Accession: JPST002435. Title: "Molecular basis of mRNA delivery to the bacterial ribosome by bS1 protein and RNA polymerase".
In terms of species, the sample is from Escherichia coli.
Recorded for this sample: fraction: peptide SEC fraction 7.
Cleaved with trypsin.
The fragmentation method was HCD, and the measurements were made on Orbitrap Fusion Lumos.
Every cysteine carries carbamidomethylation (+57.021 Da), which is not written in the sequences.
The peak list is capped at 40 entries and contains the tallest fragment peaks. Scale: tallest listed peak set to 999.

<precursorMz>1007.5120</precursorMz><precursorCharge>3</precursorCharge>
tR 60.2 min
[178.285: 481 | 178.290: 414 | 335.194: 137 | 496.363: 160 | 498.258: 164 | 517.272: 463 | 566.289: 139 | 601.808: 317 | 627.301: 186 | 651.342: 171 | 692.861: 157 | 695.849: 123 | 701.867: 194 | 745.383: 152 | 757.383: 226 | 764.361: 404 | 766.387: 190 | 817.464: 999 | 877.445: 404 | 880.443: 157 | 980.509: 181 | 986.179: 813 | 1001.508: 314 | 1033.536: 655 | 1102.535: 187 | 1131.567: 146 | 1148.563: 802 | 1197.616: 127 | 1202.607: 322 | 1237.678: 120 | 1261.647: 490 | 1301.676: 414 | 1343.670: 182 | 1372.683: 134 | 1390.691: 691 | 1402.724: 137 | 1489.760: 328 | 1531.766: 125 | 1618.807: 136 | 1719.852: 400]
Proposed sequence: RILLSSM[+15.9949]PGCAVTEVEIDGVLHEYSTK
Confidence: confident
PTMs: oxidation on M7 | Theoretical neutral mass: 3019.4995 Da | Precursor error: +4.9 ppm | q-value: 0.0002 | Protein match: DNA-directed RNA polymerase subunit alpha (rpoA, P0A7Z6) | Protein positions: 45-71 | Organism: Escherichia coli | Measured neutral mass: 3019.514 Da
Identified fragments: {"y3": 335.194, "b4": 496.363, "y4": 498.258, "y9++": 517.272, "b10++": 566.289, "b11++": 601.808, "y5": 627.301, "b12++": 651.342, "b13-H2O++": 692.861, "y12++": 695.849, "b13++": 701.867, "y13++": 745.383, "b14-H2O++": 757.383, "y6": 764.361, "b14++": 766.387, "b7": 817.464, "y7": 877.445, "b16++": 880.443, "parent-CH4SO+++": 986.179, "parent-H2O+++": 1001.508, "y9": 1033.536, "y20++": 1102.535, "b10": 1131.567, "y10": 1148.563, "b22++": 1197.616, "b11": 1202.607, "b12-CH4SO": 1237.678, "y11": 1261.647, "b12": 1301.676, "b24++": 1343.670, "y12-H2O": 1372.683, "y12": 1390.691, "b13": 1402.724, "y13": 1489.760, "b14": 1531.766, "y14": 1618.807, "y15": 1719.852}